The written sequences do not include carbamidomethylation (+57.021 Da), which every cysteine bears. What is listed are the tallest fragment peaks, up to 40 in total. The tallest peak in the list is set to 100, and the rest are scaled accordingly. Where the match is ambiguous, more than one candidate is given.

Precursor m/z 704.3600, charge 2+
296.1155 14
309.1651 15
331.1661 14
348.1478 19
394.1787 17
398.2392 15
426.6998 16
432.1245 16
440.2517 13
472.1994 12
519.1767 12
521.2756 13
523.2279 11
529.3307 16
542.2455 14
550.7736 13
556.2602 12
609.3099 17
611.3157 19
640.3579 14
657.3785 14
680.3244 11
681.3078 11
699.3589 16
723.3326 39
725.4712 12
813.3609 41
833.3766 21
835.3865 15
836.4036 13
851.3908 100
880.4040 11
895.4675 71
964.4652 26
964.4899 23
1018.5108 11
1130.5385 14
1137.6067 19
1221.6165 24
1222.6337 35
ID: SVGSLIQDSMDKK (firm, 99%)
PTMs: none; Molecular formula: C58H102N16O22S; Theoretical neutral mass: 1406.7075 Da; Error: -1.5 ppm; Bonds covered: 6 of 12; Neutral mass: 1406.705 Da; Residues the ladder does not order: S1-V2, G3-S4, D8-S9, M10-K13
Interpreted peaks: 851.3908 y7; 723.3326 y6; 964.4652 y8; 1221.6165 y11; 833.3766 y7-18; 611.3157 y11^2+; 331.1661 b4; 521.2756 y4

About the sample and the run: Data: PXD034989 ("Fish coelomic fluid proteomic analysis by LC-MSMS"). Digestion enzyme: trypsin. Instrument for these spectra: timsTOF Pro.